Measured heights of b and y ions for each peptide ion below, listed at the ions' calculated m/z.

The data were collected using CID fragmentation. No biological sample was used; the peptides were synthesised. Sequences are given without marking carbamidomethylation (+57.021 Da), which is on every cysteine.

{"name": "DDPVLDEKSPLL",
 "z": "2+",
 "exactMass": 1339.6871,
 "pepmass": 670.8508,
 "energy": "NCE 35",
 "mz": [231.061,245.186,328.114,342.239,401.221,427.182,429.271,500.235,507.298,540.266,548.761,555.824,557.366,605.304,613.337,655.293,686.408,784.336,801.435,912.431,914.519,999.463,1013.588,1096.516,1110.641,1209.600],
 "abundance": [1,1,6,13,1,15,6,1,1,35,12,100,14,69,5,9,12,13,39,6,30,26,2,1,2,7],
 "label": ["b2","y2","b3","y3","y7++","b4","y4","b9++","y9++","b5","b10++","y10++","y5","b11++","y11++","b6","y6","b7","y7","b8","y8","b9","y9","b10","y10","b11"]}

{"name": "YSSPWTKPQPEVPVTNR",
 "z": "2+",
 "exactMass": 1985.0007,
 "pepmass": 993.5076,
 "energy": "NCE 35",
 "mz": [289.162,338.135,390.210,435.187,456.251,489.278,520.280,538.264,586.331,621.267,632.854,651.312,683.378,685.399,700.846,722.314,749.372,776.418,814.442,824.944,849.430,850.409,868.460,911.495,947.462,1039.553,1075.521,1136.606,1172.573,1264.701,1301.616,1365.749,1400.684,1497.737,1551.828,1596.806,1648.881,1735.913,1811.896],
 "abundance": [1,1,1,1,1,1,1,1,16,1,2,1,2,8,1,4,1,1,2,23,1,7,7,19,1,2,5,100,1,9,3,5,8,1,1,1,1,1,1],
 "label": ["y2","b3","y3","b4","y8++","y4","y9++","b9++","y5","b5","y11++","b11++","y12++","y6","b12++","b6","b13++","y13++","y7","y14++","b15++","b7","y15++","y8","b8","y9","b9","y10","b10","y11","b11","y12","b12","b13","y13","b14","y14","y15","b16"]}

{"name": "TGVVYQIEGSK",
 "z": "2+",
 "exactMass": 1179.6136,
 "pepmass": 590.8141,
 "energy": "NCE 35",
 "mz": [234.145,258.145,291.166,331.179,357.213,412.711,420.209,462.245,511.779,520.277,533.293,540.290,648.335,661.352,761.419,824.415,890.462,923.483,947.483,1022.552,1034.515,1079.573],
 "abundance": [1,33,13,1,18,2,12,4,11,11,13,1,6,23,9,100,13,70,1,6,14,1],
 "label": ["y2","b3","y3","y6++","b4","y7++","y4","y8++","y9++","b5","y5","y10++","b6","y6","b7","y7","b8","y8","b9","y9","b10","y10"]}

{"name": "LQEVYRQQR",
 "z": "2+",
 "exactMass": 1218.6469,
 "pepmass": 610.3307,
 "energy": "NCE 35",
 "mz": [175.119,242.150,294.172,303.178,371.193,375.704,395.216,425.238,431.236,459.246,470.261,489.759,523.275,553.789,587.337,633.324,750.401,789.425,849.469,917.484,978.512,1045.542,1106.570],
 "abundance": [9,33,2,13,30,16,2,100,29,3,9,21,5,26,22,4,8,28,6,14,7,59,1],
 "label": ["y1","b2","y4++","y2","b3","y5++","b6++","y6++","y3","b7++","b4","y7++","b8++","y8++","y4","b5","y5","b6","y6","b7","y7","b8","y8"]}

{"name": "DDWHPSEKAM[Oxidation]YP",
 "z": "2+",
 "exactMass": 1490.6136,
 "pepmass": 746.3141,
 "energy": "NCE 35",
 "mz": [231.061,279.134,417.140,421.192,426.169,469.718,497.206,498.215,533.733,538.247,554.199,607.251,625.301,631.287,651.252,688.782,688.801,754.344,841.376,867.327,938.429,995.422,1066.459,1075.488,1213.494,1376.558,1376.594],
 "abundance": [1,6,1,1,2,1,1,1,1,9,40,9,4,44,4,100,100,1,4,12,70,5,2,3,11,3,3],
 "label": ["b2","y2","b3","y7++","y3","y8++","y4","b8++","b9++","y9++","b4","b10++","y5","y10++","b5","b11++","y11++","y6","y7","b7","y8","b8","b9","y9","b10","b11","y11"]}

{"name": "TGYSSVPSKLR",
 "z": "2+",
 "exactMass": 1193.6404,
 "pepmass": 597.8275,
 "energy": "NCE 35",
 "mz": [175.119,288.203,300.695,322.140,350.229,393.745,409.172,416.298,437.261,454.230,496.204,503.330,518.793,547.304,600.383,692.325,699.451,779.357,786.483,873.515,907.452,1020.536,1036.579,1093.600],
 "abundance": [11,12,5,19,2,5,15,8,51,4,11,13,89,36,57,3,61,2,84,100,3,13,9,1],
 "label": ["y1","y2","y5++","b3","y6++","y7++","b4","y3","y8++","b9++","b5","y4","y9++","y10++","y5","b7","y6","b8","y7","y8","b9","b10","y9","y10"]}

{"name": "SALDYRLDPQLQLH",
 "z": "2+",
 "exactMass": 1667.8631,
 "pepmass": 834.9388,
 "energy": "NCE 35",
 "mz": [269.161,272.160,387.187,397.219,410.222,425.725,482.267,510.303,516.261,550.251,560.317,580.291,636.833,638.362,641.849,699.362,700.862,706.352,735.415,755.904,757.404,791.423,819.436,850.442,934.463,963.526,1031.516,1119.627,1159.574,1272.658,1282.690,1397.717,1400.717,1510.801,1513.801],
 "abundance": [2,1,1,2,1,1,1,3,1,1,1,8,4,1,35,3,8,3,70,2,8,1,3,2,100,2,1,1,6,9,1,1,13,1,24],
 "label": ["y2","b3","b4","y3","b7++","y7++","y8++","y4","b9++","b5","y9++","b10++","b11++","y5","y10++","y11++","b12++","b6","y6","y12++","b13++","y13++","b7","y7","b8","y8","b9","y9","b10","b11","y10","y11","b12","y12","b13"]}

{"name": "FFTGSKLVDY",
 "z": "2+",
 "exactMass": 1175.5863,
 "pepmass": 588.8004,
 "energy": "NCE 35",
 "mz": [182.081,295.144,297.108,396.177,396.192,440.750,441.732,453.213,498.263,509.261,515.266,540.245,637.356,668.340,724.388,781.409,781.424,880.493,882.457,995.520,1029.525],
 "abundance": [8,32,36,16,16,1,3,1,18,2,1,2,4,3,7,32,32,58,100,29,1],
 "label": ["y1","b2","y2","y3","b3","b8++","y8++","b4","b9++","y4","y9++","b5","y5","b6","y6","y7","b7","b8","y8","b9","y9"]}

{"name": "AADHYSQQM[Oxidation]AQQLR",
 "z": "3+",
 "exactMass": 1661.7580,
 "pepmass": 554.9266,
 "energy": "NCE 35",
 "mz": [175.119,198.087,208.634,258.108,272.664,279.619,288.203,308.182,323.135,381.700,387.164,416.262,445.729,451.194,509.759,544.320,558.231,560.230,615.357,624.259,634.806,645.263,688.288,703.336,744.830,760.849,762.393,773.321,796.368,890.451,901.380,1018.510,1048.415,1105.542,1119.452,1247.511],
 "abundance": [8,1,1,1,4,1,19,4,2,22,12,40,34,50,8,73,2,11,100,35,5,11,32,4,26,12,49,35,2,8,16,1,4,1,3,1],
 "label": ["y1","b4++","y3++","b3","y4++","b5++","y2","y5++","b6++","y6++","b7++","y3","y7++","b8++","y8++","y4","b5","b10++","y5","b11++","y10++","b6","b12++","y11++","b13++","y12++","y6","b7","y13++","y7","b8","y8","b9","y9","b10","b11"]}

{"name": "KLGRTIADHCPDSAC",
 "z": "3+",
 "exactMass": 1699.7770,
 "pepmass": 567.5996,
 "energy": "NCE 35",
 "mz": [179.048,228.158,242.186,250.086,278.682,299.208,335.224,337.118,370.742,428.256,452.145,455.309,481.161,496.785,549.197,556.357,573.221,576.801,623.745,625.327,669.441,682.841,701.796,709.228,726.357,730.306,740.478,761.875,786.848,846.287,855.505,961.314,992.564,1032.351,1152.594,1249.647],
 "abundance": [13,1,1,2,1,1,1,2,1,2,1,1,1,5,6,4,1,4,1,1,1,13,1,5,11,6,1,100,24,1,2,1,1,1,1,1],
 "label": ["y1","b4++","b2","y2","b5++","b3","b6++","y3","b7++","b8++","y4","b4","y8++","b9++","y5","b5","y10++","b10++","y11++","b11++","b6","b12++","y12++","y6","b13++","y13++","b7","b14++","y14++","y7","b8","y8","b9","y9","b10","b11"]}

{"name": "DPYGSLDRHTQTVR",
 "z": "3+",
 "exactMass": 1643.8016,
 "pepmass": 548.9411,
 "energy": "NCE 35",
 "mz": [175.119,213.087,252.150,274.187,302.674,371.204,375.235,376.150,433.172,449.254,452.712,503.294,506.768,520.204,521.241,563.310,571.765,604.341,606.826,633.288,635.337,635.794,686.318,716.868,735.852,741.400,748.315,765.395,897.501,904.416,1041.475,1142.522,1371.629],
 "abundance": [1,4,1,1,2,1,2,9,3,36,1,5,10,3,5,12,3,7,27,3,100,66,2,99,1,2,7,2,1,1,1,1,1],
 "label": ["y1","b2","y4++","y2","y5++","y6++","y3","b3","b4","y7++","b8++","y4","y8++","b5","b9++","y9++","b10++","y5","y10++","b6","y11++","b11++","b12++","y12++","b13++","y6","b7","y13++","y7","b8","b9","b10","b12"]}

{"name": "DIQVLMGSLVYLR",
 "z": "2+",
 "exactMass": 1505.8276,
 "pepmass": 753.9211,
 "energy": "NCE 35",
 "mz": [229.118,288.203,357.177,404.240,451.266,456.245,469.760,526.302,550.335,569.329,639.866,663.419,696.408,700.370,750.451,757.391,807.472,844.423,938.513,957.507,1051.597,1056.576,1150.665,1219.639,1278.724,1332.723],
 "abundance": [3,16,13,1,91,25,1,2,64,46,23,20,12,79,4,3,100,21,58,19,34,87,12,26,2,20],
 "label": ["b2","y2","b3","y7++","y3","b4","y8++","y9++","y4","b5","y11++","y5","y12++","b6","y6","b7","y7","b8","y8","b9","y9","b10","y10","b11","y11","b12"]}